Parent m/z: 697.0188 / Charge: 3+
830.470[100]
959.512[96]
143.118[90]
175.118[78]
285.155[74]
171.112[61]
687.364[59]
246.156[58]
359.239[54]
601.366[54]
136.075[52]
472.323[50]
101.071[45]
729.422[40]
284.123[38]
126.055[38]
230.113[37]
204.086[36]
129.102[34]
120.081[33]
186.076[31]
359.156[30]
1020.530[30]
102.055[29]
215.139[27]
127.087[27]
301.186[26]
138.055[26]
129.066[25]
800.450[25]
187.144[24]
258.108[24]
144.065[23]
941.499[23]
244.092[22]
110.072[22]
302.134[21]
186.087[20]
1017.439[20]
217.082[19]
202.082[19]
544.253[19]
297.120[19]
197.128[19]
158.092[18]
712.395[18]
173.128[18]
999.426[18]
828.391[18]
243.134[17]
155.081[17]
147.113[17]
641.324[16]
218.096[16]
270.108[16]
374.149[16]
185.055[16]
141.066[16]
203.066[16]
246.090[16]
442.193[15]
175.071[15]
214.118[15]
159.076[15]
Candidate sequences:
1. AVNMQGQSNSLETQEIIAR (confident)
PTMs: none
Formula: C85H145N27O32S
Monoisotopic mass: 2088.0270 Da
Error: +3.6 ppm
Matched intensity: 60%
Bond coverage: 12 of 18
Precursor neutral mass: 2088.035 Da
Labelled peaks:
830.470[100] "y7"
959.512[96] "y8"
143.118[90] "a2"
175.118[78] "y1"
285.155[74] "b3"
171.112[61] "b2"
687.364[59] "?"
246.156[58] "y2"
359.239[54] "y3"
601.366[54] "y5"
136.075[52] "?"
472.323[50] "y4"
101.071[45] "imm Q"
729.422[40] "y6"
284.123[38] "?"
126.055[38] "?"
230.113[37] "TQ internal"
204.086[36] "?"
129.102[34] "?"
120.081[33] "?"
186.076[31] "?"
359.156[30] "ETQ internal"
1020.530[30] "?"
102.055[29] "imm E"
215.139[27] "LE-CO internal"
127.087[27] "?"
301.186[26] "y5++"
138.055[26] "?"
129.066[25] "?"
800.450[25] "?"
187.144[24] "?"
258.108[24] "QE internal"
144.065[23] "?"
941.499[23] "y8-H2O"
244.092[22] "?"
110.072[22] "?"
302.134[21] "?"
186.087[20] "QG internal"
1017.439[20] "b10"
217.082[19] "?"
202.082[19] "SN internal"
544.253[19] "b5"
297.120[19] "?"
197.128[19] "?"
158.092[18] "y1-NH3"
712.395[18] "y6-NH3"
173.128[18] "?"
999.426[18] "b10-H2O"
828.391[18] "?"
243.134[17] "LE internal"
155.081[17] "?"
147.113[17] "?"
641.324[16] "?"
218.096[16] "NM-CO internal"
270.108[16] "?"
374.149[16] "NMQ internal"
185.055[16] "?"
141.066[16] "?"
203.066[16] "?"
246.090[16] "NM internal"
442.193[15] "?"
175.071[15] "?"
214.118[15] "VN internal"
159.076[15] "?"

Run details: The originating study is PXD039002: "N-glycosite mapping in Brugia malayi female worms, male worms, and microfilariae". Organism of origin: Brugia malayi. Recorded for this sample: material: whole worms; time: adult male; treatment: PNGase F deglycosylation in 18O water; extract: total tryptic peptides (no enrichment). Protease for the digest: trypsin. Instrument: Q Exactive.